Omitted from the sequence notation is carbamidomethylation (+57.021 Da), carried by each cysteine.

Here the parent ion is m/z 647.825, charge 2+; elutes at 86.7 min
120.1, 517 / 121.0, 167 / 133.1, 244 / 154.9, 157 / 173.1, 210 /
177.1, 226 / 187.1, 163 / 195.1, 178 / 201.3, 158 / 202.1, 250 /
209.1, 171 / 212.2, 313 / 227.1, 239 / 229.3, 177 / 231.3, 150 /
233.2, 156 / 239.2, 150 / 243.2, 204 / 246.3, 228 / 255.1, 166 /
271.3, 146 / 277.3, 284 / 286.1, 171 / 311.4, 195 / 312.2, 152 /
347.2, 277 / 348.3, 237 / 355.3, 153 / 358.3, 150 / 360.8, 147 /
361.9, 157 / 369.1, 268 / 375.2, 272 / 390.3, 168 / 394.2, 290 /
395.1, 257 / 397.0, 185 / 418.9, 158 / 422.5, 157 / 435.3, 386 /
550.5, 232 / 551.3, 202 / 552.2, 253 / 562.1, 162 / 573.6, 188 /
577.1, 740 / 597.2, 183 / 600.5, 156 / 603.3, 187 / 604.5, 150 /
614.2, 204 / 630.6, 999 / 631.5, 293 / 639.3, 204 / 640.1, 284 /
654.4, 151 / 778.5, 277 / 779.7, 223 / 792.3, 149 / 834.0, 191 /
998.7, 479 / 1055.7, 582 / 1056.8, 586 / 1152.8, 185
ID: AAPGGYDLDFLR
Confidence in the match: 99%
Modified residues: none; Elemental formula: C59H87N15O18; Theoretical neutral mass: 1293.6354 Da; Matched intensity: 26%; Bond coverage: 6 of 11; Source protein: Endonuclease III (DR_2438, Q9RRQ0); Protein positions: 117-128; Protein's organism: Deinococcus radiodurans; Measured neutral mass: 1293.635 Da; Residues the ladder does not order: G5-Y6, D7-L8, F10-R12
Explained peaks:
120.1, 517 <imm F> / 121.0, 167 <?> / 133.1, 244 <?> / 154.9, 157 <?> / 173.1, 210 <?> /
177.1, 226 <?> / 187.1, 163 <?> / 195.1, 178 <?> / 201.3, 158 <?> / 202.1, 250 <?> /
209.1, 171 <?> / 212.2, 313 <a3> / 227.1, 239 <?> / 229.3, 177 <?> / 231.3, 150 <?> /
233.2, 156 <?> / 239.2, 150 <?> / 243.2, 204 <?> / 246.3, 228 <?> / 255.1, 166 <?> /
271.3, 146 <y2-NH3> / 277.3, 284 <?> / 286.1, 171 <?> / 311.4, 195 <?> / 312.2, 152 <?> /
347.2, 277 <?> / 348.3, 237 <?> / 355.3, 153 <?> / 358.3, 150 <?> / 360.8, 147 <?> /
361.9, 157 <?> / 369.1, 268 <?> / 375.2, 272 <?> / 390.3, 168 <?> / 394.2, 290 <?> /
395.1, 257 <?> / 397.0, 185 <?> / 418.9, 158 <?> / 422.5, 157 <?> / 435.3, 386 <y3> /
550.5, 232 <y4> / 551.3, 202 <?> / 552.2, 253 <?> / 562.1, 162 <?> / 573.6, 188 <?> /
577.1, 740 <y10^2> / 597.2, 183 <?> / 600.5, 156 <?> / 603.3, 187 <?> / 604.5, 150 <?> /
614.2, 204 <?> / 630.6, 999 <?> / 631.5, 293 <?> / 639.3, 204 <parent-H2O^2> / 640.1, 284 <?> /
654.4, 151 <?> / 778.5, 277 <y6> / 779.7, 223 <?> / 792.3, 149 <?> / 834.0, 191 <?> /
998.7, 479 <y8> / 1055.7, 582 <y9> / 1056.8, 586 <?> / 1152.8, 185 <y10>

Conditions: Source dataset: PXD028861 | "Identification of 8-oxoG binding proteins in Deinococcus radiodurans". Source organism: Deinococcus radiodurans R1 = ATCC 13939 = DSM 20539. The sample: strain: R1 (ATCC 13939); material: whole-cell lysate; genotype: wild type; treatment: 8-oxoG-modified RNA bait; medium: TGY; time: harvested at OD600 0.8; extract: RNA affinity pull-down eluate. The proteins were cleaved with trypsin. Fragmentation mode: HCD. Fragments were measured at unit resolution, so match them within 0.5 m/z.